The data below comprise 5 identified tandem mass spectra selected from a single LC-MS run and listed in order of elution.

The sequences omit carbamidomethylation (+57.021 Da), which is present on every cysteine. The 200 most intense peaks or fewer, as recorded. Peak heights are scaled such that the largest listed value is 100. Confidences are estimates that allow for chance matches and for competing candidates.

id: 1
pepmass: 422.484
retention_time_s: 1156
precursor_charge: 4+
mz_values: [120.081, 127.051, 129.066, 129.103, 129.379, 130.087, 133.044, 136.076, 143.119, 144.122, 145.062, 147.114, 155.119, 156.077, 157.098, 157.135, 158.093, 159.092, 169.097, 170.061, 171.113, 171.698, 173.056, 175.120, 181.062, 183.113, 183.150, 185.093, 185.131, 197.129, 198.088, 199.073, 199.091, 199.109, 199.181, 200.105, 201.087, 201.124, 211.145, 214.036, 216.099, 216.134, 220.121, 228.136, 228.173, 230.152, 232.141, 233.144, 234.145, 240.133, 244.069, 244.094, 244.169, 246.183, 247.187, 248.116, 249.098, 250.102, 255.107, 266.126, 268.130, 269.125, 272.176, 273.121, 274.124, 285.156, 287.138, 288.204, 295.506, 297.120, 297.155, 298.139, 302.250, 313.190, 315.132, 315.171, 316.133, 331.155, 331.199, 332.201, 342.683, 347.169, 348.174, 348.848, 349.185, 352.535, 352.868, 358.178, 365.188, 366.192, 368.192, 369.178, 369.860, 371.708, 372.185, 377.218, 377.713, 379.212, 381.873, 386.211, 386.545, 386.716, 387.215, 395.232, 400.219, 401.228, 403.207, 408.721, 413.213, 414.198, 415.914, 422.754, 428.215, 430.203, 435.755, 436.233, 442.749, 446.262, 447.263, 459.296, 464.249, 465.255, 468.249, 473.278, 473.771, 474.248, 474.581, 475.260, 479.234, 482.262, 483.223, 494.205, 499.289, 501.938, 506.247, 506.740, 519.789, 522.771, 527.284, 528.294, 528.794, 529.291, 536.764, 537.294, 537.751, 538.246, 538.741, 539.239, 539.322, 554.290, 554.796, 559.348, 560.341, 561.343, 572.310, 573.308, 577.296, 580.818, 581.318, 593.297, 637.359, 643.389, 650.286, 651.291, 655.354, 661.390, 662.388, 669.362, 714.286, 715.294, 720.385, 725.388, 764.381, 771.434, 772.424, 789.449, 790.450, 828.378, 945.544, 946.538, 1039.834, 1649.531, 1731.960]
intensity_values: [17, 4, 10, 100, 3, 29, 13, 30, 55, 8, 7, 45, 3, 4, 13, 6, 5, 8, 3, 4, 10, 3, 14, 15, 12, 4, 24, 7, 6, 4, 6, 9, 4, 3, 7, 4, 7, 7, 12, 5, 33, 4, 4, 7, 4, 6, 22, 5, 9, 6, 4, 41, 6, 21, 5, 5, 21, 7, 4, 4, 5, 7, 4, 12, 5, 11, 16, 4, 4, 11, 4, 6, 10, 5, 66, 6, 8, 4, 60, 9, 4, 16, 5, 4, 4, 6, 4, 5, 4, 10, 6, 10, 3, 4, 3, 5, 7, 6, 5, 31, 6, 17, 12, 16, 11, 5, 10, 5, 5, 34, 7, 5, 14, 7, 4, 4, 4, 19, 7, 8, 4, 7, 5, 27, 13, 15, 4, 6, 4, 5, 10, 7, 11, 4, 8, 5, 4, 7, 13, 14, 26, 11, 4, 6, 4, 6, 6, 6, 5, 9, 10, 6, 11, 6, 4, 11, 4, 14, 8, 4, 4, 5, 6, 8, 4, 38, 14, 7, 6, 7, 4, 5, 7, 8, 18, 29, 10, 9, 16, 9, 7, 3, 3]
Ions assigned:
129.103 → y1-H2O
130.087 → y1-NH3
147.114 → y1
157.098 → y3-H2O++
200.105 → int GAA
216.134 → y2-H2O
230.152 → y4++
234.145 → y2
244.094 → int N(+0.98)GA
273.121 → int SQG
274.124 → int SQG M+1
285.156 → int QGV
313.190 → y3-H2O
315.132 → int N(+0.98)GAA
316.133 → int N(+0.98)GAA M+1
331.199 → y3
332.201 → y3 M+1
395.232 → y7++
400.219 → int AISQ
413.213 → int QGVQ
414.198 → b5
435.755 → y8-H2O++
459.296 → y4
473.278 → y9++
499.289 → a6
527.284 → b6
528.294 → y10-H2O++
528.794 → y10-NH3++
529.291 → y10-NH3++ M+1
560.341 → y5
561.343 → y5 M+1
572.310 → y11-NH3++
580.818 → y11++
581.318 → y11++ M+1
637.359 → y12++
661.390 → y6
662.388 → y6 M+1
771.434 → y7-H2O
772.424 → y7-NH3
789.449 → y7
790.450 → y7 M+1
945.544 → y9
Ranked matches:
#1 VN(+0.98)GAAISQGVQTTKPSK [0.90]

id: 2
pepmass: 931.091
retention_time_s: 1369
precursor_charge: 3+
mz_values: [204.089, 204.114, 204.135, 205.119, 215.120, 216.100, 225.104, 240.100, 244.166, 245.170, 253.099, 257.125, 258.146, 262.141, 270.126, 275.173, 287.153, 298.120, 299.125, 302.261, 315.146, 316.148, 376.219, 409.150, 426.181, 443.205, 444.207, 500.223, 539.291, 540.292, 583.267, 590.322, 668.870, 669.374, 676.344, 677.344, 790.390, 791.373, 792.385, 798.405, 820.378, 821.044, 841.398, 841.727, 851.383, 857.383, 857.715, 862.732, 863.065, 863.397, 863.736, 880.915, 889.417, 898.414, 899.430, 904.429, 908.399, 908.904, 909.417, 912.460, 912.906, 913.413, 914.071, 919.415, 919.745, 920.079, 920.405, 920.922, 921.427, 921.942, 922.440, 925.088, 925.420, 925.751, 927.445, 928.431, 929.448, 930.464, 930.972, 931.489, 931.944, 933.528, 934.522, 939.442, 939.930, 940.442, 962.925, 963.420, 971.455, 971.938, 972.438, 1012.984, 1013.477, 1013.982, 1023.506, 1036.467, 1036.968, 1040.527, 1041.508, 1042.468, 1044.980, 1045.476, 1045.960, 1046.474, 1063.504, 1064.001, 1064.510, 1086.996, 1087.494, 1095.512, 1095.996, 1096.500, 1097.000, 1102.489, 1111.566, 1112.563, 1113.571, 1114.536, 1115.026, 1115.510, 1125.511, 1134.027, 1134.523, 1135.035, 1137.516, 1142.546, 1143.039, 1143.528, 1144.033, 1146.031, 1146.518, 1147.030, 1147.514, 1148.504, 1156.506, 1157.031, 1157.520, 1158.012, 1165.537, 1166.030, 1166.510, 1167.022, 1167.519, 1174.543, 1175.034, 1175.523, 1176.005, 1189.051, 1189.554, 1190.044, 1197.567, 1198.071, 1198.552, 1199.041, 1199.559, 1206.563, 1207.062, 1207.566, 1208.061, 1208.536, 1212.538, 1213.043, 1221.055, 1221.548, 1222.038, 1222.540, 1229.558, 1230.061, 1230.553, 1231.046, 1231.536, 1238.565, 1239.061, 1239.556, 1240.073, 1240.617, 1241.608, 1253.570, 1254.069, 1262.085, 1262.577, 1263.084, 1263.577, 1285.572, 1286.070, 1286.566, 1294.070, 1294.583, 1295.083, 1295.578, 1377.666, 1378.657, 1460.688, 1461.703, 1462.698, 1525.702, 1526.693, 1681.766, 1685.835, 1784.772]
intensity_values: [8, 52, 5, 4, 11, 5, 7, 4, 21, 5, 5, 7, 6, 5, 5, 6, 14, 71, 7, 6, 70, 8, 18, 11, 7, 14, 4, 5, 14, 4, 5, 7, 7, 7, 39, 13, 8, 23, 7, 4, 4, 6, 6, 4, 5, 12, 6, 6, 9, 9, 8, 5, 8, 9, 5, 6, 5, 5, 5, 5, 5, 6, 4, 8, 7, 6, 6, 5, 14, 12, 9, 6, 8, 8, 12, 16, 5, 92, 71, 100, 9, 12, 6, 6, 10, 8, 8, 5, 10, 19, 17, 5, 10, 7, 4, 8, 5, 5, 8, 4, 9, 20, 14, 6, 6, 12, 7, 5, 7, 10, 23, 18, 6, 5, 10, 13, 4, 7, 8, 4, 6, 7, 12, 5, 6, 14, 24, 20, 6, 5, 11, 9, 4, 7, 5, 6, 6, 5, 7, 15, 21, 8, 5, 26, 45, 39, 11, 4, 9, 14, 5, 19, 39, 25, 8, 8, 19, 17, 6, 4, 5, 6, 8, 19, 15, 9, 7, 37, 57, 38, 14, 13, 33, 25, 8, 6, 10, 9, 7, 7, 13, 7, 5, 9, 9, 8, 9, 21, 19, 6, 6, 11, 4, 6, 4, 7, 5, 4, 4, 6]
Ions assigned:
257.125 → int QQ
258.146 → y2-NH3
275.173 → y2
287.153 → a2
298.120 → b2-NH3
299.125 → b2-NH3 M+1
315.146 → b2
316.148 → b2 M+1
376.219 → y3
426.181 → b3-NH3
443.205 → b3
444.207 → b3 M+1
500.223 → b4
539.291 → y4
540.292 → y4 M+1
583.267 → b5-H2O
676.344 → y5
677.344 → y5 M+1
791.373 → y6
841.398 → y14++
889.417 → y15-CH4SO++
912.906 → y15-NH3++
913.413 → y15-NH3++ M+1
921.427 → y15++
925.088 → p-H2O+++
925.420 → p-H2O+++ M+1
925.751 → p-H2O+++ M+2
928.431 → y7
962.925 → y16-H2O++
963.420 → y16-H2O++ M+1
971.938 → y16++
972.438 → y16++ M+1
1013.477 → y17-CH4SO++
1013.982 → y17-CH4SO++ M+1
1023.506 → y8-H2O
1036.467 → y17-H2O++
1036.968 → y17-H2O++ M+1
1041.508 → y8
1045.476 → y17++
1064.001 → y18-CH4SO++
1064.510 → y18-CH4SO++ M+1
1086.996 → y18-H2O++
1087.494 → y18-H2O++ M+1
1095.512 → y9-NH3
1095.996 → y18++
1096.500 → y18++ M+1
1097.000 → y18++ M+2
1112.563 → y9
1113.571 → y9 M+1
1137.516 → y19-H2O++
1143.039 → y20-CH4SO++
1146.518 → y19++
1166.030 → y20-H2O++
1166.510 → y20-NH3++
1175.034 → y20++
1207.062 → y21-CH4SO++
1207.566 → y21-CH4SO++ M+1
1208.061 → y21-CH4SO++ M+2
1208.536 → b20++
1230.061 → y21-H2O++
1230.553 → y21-H2O++ M+1
1231.046 → y21-H2O++ M+2
1239.061 → y21++
1239.556 → y21++ M+1
1241.608 → y10
1294.070 → y22-H2O++
1294.583 → y22-NH3++
1295.083 → y22-NH3++ M+1
1295.578 → y22-NH3++ M+2
1378.657 → y11
1461.703 → y12-CH4SO
1462.698 → y12-CH4SO M+1
1525.702 → y12
1526.693 → y12 M+1
1681.766 → y14
Ranked matches:
#1 WQQGTTFTCGVM(+15.99)HEALHN(+0.98)HYTQK [0.95]

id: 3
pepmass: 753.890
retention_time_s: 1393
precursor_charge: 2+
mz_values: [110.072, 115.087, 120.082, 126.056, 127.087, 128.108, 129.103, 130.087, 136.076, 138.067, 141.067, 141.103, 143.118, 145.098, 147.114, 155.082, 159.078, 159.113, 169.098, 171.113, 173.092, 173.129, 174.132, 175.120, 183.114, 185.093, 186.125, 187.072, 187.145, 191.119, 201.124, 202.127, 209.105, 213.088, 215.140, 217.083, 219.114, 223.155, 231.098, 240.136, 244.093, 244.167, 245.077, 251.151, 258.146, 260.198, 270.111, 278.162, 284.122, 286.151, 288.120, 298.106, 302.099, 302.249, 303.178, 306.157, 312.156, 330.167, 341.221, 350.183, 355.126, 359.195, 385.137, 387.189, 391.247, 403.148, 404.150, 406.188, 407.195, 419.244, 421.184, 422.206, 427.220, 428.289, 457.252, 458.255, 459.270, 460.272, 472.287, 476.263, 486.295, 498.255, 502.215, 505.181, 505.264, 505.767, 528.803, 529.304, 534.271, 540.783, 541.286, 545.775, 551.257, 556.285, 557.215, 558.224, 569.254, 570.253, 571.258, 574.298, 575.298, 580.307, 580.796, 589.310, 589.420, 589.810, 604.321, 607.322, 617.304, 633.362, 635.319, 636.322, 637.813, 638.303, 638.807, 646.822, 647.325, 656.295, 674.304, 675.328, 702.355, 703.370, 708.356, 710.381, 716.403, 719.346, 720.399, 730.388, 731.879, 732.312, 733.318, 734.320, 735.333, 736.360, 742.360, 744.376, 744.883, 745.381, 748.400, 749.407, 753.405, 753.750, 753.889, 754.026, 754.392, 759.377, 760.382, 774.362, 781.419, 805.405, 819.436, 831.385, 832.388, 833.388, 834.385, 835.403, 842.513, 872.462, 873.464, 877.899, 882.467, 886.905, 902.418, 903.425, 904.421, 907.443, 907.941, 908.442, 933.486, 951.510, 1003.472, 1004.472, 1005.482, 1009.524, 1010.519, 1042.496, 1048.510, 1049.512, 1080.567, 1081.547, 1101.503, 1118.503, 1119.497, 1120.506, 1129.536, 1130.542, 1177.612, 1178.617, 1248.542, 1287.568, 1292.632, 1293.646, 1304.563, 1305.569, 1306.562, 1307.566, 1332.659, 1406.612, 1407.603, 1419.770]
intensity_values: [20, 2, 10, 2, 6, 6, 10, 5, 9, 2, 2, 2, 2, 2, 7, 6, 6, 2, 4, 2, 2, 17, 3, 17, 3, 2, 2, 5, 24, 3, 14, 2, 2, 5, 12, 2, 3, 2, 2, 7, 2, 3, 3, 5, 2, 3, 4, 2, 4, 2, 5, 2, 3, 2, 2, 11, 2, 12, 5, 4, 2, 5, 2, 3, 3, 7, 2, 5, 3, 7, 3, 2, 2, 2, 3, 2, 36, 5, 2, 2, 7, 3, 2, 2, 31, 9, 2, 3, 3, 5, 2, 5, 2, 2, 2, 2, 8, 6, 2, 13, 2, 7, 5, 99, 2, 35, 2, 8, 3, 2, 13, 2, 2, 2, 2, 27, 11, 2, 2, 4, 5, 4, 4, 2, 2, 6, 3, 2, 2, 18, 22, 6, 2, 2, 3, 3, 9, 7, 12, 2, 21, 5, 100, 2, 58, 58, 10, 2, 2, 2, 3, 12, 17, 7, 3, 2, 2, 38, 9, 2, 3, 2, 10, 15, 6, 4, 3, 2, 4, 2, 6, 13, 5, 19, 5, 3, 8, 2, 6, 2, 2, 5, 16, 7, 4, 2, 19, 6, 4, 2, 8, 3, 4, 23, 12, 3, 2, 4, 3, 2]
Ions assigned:
110.072 → immonium H
141.103 → int PA-CO
143.118 → int LG-CO
169.098 → int PA
171.113 → int LG
175.120 → y1
185.093 → int DP-CO
187.145 → a2
209.105 → int AH
213.088 → int DP
215.140 → b2
223.155 → int HL-CO
244.093 → int QN(+0.98)
251.151 → int HL
286.151 → y2-NH3
303.178 → y2
306.157 → int PAH
312.156 → b3-H2O
330.167 → b3
419.244 → int PAHL
421.184 → int DPAH
427.220 → b4
459.270 → y4
460.272 → y4 M+1
476.263 → int PAHLG
498.255 → b5
505.264 → y9++
505.767 → y9++ M+1
540.783 → y10++
541.286 → y10++ M+1
574.298 → y5
575.298 → y5 M+1
580.796 → y11-NH3++
589.310 → y11++
589.810 → y11++ M+1
604.321 → int PAHLGQ
607.322 → a6
617.304 → b6-H2O
635.319 → b6
636.322 → b6 M+1
637.813 → y12-H2O++
638.303 → y12-NH3++
638.807 → y12-NH3++ M+1
646.822 → y12++
647.325 → y12++ M+1
702.355 → y6
703.370 → y13++
730.388 → b7-H2O
742.360 → y7-NH3
744.883 → p-H2O++
745.381 → p-H2O++ M+1
748.400 → b7
749.407 → b7 M+1
753.889 → p++
754.392 → p++ M+1
759.377 → y7
760.382 → y7 M+1
872.462 → y8
873.464 → y8 M+1
933.486 → b9
1009.524 → y9
1010.519 → y9 M+1
1048.510 → b10
1049.512 → b10 M+1
1080.567 → y10
1177.612 → y11
1178.617 → y11 M+1
1292.632 → y12
1293.646 → y12 M+1
1332.659 → b13
Ranked matches:
#1 TLDPAHLGQN(+0.98)GVQR [0.99]

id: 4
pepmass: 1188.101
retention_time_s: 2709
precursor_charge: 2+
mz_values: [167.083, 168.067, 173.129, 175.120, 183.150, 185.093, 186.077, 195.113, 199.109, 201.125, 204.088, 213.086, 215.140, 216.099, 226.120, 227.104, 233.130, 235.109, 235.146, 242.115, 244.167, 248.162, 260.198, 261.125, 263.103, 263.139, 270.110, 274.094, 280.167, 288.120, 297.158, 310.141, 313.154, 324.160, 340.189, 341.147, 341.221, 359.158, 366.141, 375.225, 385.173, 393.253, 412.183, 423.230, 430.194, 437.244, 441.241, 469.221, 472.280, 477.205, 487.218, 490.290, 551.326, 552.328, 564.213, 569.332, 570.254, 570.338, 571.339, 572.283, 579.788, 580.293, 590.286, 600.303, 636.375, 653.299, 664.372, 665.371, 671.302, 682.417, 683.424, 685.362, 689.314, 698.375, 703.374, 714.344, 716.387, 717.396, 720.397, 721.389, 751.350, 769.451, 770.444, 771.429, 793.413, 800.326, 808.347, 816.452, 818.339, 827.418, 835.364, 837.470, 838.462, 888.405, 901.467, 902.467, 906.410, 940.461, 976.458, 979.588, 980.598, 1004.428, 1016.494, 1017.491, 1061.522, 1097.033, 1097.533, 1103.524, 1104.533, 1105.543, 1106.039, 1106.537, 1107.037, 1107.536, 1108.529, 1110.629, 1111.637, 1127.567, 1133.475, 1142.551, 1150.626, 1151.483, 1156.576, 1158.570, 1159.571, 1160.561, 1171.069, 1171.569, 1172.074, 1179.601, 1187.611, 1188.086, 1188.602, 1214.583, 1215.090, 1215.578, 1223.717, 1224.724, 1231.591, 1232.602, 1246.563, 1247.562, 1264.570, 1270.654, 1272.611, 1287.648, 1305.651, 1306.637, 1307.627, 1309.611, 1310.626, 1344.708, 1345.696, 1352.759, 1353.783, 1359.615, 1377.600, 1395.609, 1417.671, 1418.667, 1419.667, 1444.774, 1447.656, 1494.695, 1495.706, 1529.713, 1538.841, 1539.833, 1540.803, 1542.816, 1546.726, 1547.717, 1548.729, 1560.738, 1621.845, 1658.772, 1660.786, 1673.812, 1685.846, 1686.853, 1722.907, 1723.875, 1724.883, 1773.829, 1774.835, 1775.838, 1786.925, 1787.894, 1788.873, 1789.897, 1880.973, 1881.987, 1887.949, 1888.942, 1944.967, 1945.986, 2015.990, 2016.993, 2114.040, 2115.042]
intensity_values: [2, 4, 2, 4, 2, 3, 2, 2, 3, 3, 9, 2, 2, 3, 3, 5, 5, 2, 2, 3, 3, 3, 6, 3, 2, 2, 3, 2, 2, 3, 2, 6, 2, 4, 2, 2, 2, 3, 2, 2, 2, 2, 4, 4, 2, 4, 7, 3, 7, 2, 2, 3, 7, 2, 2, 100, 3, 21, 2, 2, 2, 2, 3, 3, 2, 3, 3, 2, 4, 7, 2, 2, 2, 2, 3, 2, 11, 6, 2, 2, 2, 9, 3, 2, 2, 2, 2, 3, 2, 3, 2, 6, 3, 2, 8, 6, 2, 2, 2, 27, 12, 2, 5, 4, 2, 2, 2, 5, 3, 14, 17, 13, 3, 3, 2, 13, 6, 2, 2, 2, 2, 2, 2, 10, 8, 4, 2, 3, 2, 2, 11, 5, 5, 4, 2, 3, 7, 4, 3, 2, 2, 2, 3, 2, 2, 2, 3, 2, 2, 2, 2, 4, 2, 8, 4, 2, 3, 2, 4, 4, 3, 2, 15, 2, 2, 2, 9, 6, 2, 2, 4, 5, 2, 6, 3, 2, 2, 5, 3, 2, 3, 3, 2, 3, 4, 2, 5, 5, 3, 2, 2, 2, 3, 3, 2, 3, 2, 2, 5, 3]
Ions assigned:
173.129 → int IS-CO
185.093 → int PD-CO
195.113 → int PP
201.125 → int IS
213.086 → int PD
260.198 → y2
270.110 → b3-H2O
288.120 → b3
310.141 → int PPD
341.147 → b4-H2O
359.158 → b4
375.225 → y3
412.183 → b5-H2O
423.230 → int LPPD
430.194 → b5
472.280 → y4
487.218 → b6
551.326 → y5-H2O
552.328 → y5-H2O M+1
564.213 → int TM(+15.99)WE
569.332 → y5
570.254 → b7-H2O
570.338 → y5 M+1
571.339 → y5 M+2
671.302 → b8-H2O
682.417 → y6
683.424 → y6 M+1
689.314 → b8
769.451 → y7
818.339 → b9-H2O
979.588 → y9
980.598 → y9 M+1
1004.428 → b10-H2O
1110.629 → y10
1111.637 → y10 M+1
1133.475 → b11-H2O
1151.483 → b11
1223.717 → y11
1224.724 → y11 M+1
1264.570 → b12
1352.759 → y12
1377.600 → b13-H2O
1395.609 → b13
1538.841 → y13
1539.833 → y13 M+1
1786.925 → y15
Ranked matches:
#1 GTEAAGTTM(+15.99)WEIMPISLPPDLK with an M+1 precursor [0.99]

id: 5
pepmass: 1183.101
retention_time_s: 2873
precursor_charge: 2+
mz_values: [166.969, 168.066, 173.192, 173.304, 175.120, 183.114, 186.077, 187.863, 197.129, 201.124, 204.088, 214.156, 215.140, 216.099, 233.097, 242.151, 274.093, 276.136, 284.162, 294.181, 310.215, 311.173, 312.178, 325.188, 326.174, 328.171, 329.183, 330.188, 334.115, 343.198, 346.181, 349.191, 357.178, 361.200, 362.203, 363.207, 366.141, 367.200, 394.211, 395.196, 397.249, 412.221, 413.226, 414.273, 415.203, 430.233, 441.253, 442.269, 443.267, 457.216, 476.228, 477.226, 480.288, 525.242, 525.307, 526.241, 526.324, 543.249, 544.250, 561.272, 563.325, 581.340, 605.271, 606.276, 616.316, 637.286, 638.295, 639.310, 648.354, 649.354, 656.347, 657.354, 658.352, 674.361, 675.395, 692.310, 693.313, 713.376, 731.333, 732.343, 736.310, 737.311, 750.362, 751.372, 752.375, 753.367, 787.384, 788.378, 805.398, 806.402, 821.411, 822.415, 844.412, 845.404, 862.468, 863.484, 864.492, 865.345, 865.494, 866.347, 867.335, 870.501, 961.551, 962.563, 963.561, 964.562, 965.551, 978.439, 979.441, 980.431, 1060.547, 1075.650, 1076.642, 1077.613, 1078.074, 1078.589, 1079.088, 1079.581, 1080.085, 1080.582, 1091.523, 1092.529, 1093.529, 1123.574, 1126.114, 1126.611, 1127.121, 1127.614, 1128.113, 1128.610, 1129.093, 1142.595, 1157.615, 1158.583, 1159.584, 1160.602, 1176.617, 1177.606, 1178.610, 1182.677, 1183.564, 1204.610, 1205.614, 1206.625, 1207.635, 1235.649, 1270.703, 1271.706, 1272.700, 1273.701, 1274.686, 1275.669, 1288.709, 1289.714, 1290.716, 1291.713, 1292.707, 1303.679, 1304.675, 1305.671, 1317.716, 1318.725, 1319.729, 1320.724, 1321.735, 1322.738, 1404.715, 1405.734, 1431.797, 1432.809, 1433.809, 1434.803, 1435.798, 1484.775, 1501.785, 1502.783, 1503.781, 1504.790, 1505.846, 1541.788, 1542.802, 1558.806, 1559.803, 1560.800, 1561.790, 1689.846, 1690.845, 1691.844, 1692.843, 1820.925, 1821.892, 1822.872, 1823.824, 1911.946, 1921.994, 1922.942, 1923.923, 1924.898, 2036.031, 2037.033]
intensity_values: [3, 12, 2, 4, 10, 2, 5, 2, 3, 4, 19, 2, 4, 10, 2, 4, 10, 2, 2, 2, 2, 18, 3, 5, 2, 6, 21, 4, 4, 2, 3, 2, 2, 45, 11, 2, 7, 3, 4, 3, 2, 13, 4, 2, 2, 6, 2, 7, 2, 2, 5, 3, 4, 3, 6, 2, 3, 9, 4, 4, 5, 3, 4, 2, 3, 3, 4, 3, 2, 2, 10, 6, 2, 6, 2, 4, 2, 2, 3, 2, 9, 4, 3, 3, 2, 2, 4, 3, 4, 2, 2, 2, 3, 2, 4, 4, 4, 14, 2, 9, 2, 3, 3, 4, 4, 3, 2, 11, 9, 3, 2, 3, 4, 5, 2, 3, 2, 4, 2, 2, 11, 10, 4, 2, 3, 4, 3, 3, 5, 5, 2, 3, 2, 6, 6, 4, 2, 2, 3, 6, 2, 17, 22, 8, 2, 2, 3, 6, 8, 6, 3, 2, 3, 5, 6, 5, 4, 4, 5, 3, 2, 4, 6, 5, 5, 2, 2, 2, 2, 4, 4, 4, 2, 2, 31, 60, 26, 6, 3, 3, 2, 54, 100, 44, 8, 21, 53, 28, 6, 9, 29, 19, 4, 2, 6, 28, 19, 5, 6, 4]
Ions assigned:
175.120 → y1
183.114 → b2-H2O
201.124 → b2
311.173 → b3-H2O
312.178 → b3-H2O M+1
325.188 → int QLT-H2O
328.171 → int LTM-H2O
329.183 → b3
330.188 → b3 M+1
343.198 → int QLT
346.181 → int LTM
361.200 → y2
362.203 → y2 M+1
363.207 → y2 M+2
414.273 → a4
430.233 → int SQLT
442.269 → b4
476.228 → y3
477.226 → int LTMM
525.307 → b5-H2O
605.271 → y4
606.276 → y4 M+1
656.347 → b6-H2O
657.354 → b6-H2O M+1
658.352 → b6-H2O M+2
674.361 → b6
736.310 → y5
737.311 → y5 M+1
787.384 → b7-H2O
805.398 → b7
806.402 → b7 M+1
844.412 → b8-H2O
978.439 → y7
979.441 → y7 M+1
1091.523 → y8
1092.529 → y8 M+1
1093.529 → y8 M+2
1159.584 → b11
1204.610 → y9
1205.614 → y9 M+1
1206.625 → y9 M+2
1207.635 → y9 M+3
1303.679 → y10
1304.675 → y10 M+1
1305.671 → y10 M+2
1404.715 → y11
1501.785 → y12
1502.783 → y12 M+1
1503.781 → y12 M+2
1504.790 → y12 M+3
1541.788 → y13-NH3
1542.802 → y13-NH3 M+1
1558.806 → y13
1559.803 → y13 M+1
1560.800 → y13 M+2
1561.790 → y13 M+3
1689.846 → y14
1690.845 → y14 M+1
1691.844 → y14 M+2
1692.843 → y14 M+3
Ranked matches:
#1 ISQLTMMGPTVLLIEMEDWR with an M+2 precursor [0.99]

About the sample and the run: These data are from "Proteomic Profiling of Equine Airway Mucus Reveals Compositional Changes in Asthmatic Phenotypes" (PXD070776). Organism(s): Equus caballus. The study asks how the protein composition of airway mucus changes in equine asthma. Mucus was isolated from bronchoalveolar lavage fluid of healthy horses and of horses with mild to moderate or severe asthma, mostly in technical triplicate, and quantified by label-free proteomics. Sample details: material: airway mucus from bronchoalveolar lavage fluid; extract: Alcian Blue precipitated mucus pellet, FASP tryptic digest. The protease used was trypsin. Instrument and fragmentation method: Q Exactive HF, HCD.